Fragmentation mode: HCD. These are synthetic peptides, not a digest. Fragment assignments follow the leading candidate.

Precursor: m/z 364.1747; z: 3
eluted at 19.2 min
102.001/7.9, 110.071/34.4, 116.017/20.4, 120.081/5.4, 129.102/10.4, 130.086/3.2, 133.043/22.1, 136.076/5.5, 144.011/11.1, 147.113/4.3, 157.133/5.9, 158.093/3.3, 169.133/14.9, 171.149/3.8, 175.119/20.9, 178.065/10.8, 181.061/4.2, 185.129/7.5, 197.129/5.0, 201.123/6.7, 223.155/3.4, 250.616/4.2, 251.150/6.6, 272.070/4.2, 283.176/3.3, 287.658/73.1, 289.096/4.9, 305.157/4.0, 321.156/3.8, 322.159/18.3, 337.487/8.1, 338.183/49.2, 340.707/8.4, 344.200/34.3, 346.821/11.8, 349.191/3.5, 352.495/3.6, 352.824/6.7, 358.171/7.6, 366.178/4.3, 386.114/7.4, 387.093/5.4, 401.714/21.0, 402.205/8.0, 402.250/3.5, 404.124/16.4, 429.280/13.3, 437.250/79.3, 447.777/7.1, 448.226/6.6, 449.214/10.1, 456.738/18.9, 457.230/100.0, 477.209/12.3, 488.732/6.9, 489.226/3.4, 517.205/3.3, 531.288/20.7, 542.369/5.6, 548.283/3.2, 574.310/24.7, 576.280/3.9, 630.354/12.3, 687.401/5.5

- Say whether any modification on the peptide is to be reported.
  Yes, modified as follows: carbamidomethylation on C1.

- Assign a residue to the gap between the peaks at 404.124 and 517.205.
  Between the peaks lies a gap of 113.081, matching leucine or isoleucine (L/I), for which the residue mass is 113.084.

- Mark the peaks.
  175.119 y1 +R | 338.183 y2 +Y | 437.250 y3 +V | 574.310 y4 +H | 287.658 y4++ | 344.200 y5++ +L | 401.714 y6++ +D | 289.096 b2 +C[+57.0215]Q | 404.124 b3 +D | 517.205 b4 +L | 158.093 y1-NH3 | 321.156 y2-NH3 | 456.738 y7-H2O++ | 457.230 y7-NH3++ | 272.070 b2-NH3 | 386.114 b3-H2O | 387.093 b3-NH3 | 133.043 a1 | 358.171 parent-H2O+++ | 223.155 LH-CO internal | 251.150 LH internal | 366.178 DLH internal | 110.071 immonium H | 136.076 immonium Y

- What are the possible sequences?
  C[+57.0215]QDLHVYR
ID confidence: 0.99

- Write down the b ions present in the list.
  b2, b3 and b4.

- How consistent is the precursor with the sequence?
  The mass error is -0.3 ppm, as the calculated m/z is 364.1748.